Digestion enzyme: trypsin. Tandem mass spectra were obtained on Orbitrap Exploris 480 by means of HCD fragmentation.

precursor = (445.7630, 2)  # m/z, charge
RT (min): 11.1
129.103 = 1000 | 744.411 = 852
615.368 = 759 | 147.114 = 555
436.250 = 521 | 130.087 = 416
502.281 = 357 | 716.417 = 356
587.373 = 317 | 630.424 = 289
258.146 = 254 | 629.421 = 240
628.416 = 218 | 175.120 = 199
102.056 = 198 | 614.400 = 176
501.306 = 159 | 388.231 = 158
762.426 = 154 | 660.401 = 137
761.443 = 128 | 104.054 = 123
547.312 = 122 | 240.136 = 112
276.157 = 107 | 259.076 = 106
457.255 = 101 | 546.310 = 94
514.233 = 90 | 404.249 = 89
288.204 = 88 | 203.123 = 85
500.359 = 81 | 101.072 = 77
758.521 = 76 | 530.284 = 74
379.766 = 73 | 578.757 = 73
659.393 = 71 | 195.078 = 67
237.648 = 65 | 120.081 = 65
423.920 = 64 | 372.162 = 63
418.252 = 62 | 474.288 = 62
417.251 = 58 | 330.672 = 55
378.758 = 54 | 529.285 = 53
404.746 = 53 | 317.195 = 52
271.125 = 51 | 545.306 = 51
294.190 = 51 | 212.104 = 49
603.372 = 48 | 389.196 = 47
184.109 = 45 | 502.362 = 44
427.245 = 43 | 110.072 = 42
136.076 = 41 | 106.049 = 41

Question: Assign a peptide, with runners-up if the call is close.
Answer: MRTLLEK
Certainty: 0.98
Other possibilities: none close

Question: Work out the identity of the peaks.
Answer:
m/z 147.11: y1
m/z 276.16: y2
m/z 603.37: y5
m/z 389.20: b3
m/z 502.28: b4
m/z 615.37: b5
m/z 744.41: b6
m/z 129.10: y1-H2O
m/z 130.09: y1-NH3
m/z 258.15: y2-H2O
m/z 271.13: b2-NH3
m/z 474.29: a4
m/z 587.37: a5
m/z 716.42: a6
m/z 102.06: Imm-E
m/z 104.05: Imm-M